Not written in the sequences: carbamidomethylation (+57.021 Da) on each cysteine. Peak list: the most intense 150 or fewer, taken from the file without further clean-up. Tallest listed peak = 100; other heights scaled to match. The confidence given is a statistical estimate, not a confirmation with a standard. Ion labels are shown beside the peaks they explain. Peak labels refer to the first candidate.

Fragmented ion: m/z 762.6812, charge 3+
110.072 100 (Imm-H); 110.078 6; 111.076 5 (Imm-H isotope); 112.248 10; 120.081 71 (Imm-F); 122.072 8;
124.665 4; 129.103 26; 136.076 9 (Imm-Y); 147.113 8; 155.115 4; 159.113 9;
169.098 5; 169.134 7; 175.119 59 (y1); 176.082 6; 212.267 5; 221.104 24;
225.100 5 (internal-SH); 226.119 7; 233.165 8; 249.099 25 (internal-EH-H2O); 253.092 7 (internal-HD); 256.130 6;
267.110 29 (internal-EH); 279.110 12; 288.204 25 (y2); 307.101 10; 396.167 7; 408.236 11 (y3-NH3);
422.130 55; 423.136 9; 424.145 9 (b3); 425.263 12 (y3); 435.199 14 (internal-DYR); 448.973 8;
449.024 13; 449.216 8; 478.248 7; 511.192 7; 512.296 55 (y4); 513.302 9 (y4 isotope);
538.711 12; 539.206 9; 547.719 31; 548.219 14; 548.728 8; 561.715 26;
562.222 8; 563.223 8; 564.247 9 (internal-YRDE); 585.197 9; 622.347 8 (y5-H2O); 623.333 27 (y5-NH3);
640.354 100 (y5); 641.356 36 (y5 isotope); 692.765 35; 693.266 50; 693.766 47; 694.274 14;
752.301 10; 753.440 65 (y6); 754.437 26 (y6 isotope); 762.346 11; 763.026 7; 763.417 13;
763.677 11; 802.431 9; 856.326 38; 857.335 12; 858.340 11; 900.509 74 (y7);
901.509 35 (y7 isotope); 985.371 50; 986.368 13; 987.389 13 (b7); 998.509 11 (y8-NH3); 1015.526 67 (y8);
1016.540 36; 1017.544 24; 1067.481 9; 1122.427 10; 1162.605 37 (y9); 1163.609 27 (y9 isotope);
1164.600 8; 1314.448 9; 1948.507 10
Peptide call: [+42.0106]-EHDYRDEHFDFIQSHIR - 0.99
PTMs: acetylation on the N-terminus; Chemical formula: C101H140N30O32; Precursor error: -1.4 ppm; Intensity explained: 54%; Bond coverage: 11 of 16; Source protein: Cytoplasmic dynein 1 light intermediate chain 1 (DYNC1LI1, Q9Y6G9); Taxon: Homo sapiens; Measured neutral mass: 2285.022 Da

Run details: The specimen is from Homo sapiens. Proteolysis: trypsin. Ion dissociation was performed by HCD.